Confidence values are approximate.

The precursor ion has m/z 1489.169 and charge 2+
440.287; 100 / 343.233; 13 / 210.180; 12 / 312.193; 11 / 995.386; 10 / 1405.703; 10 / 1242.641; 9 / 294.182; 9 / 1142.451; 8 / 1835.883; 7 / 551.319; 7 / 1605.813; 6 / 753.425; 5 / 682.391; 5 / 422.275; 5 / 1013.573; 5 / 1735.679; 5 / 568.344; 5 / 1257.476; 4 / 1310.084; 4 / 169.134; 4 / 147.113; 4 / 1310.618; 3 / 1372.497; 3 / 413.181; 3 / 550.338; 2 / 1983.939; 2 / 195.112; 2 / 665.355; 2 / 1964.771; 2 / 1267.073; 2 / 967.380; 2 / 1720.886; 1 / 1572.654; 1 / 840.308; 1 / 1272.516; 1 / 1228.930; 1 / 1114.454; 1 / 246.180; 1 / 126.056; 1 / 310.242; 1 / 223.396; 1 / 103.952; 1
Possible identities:
- GEGDSPWEHFDDTVYGGDFLANQPPVK | 99%
PTMs: none
Elemental formula: C134H185N33O45
Explained intensity: 82%
Cleavages seen: 14 of 26
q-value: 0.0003
Protein: Succinate dehydrogenase flavoprotein subunit (sdhA, P08065)
Protein positions: 57-83
Order not shown by the fragments: G1-H9, T13-V14, G16-D18, F19-L20
Assigned peaks: 147.113 (y1), 195.112 (internal-PP), 246.180 (y2), 294.182 (internal-PPV), 343.233 (y3), 413.181 (internal-PWE), 422.275 (y4-H2O), 440.287 (y4), 551.319 (y5-NH3), 568.344 (y5), 665.355 (y6-NH3), 682.391 (y6), 753.425 (y7), 840.308 (b8-H2O), 995.386 (b9), 1013.573 (y9), 1114.454 (a10), 1142.451 (b10), 1242.641 (y12), 1257.476 (b11), 1372.497 (b12), 1405.703 (y13), 1605.813 (y15), 1735.679 (b15), 1835.883 (y17), 1964.771 (b18)

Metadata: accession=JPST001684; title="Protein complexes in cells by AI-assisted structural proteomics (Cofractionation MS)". The origin of the sample is Bacillus subtilis subsp. subtilis str. 168. Experimental condition: strain: 168. Protein digestion was performed with trypsin. The spectra were recorded on Q Exactive.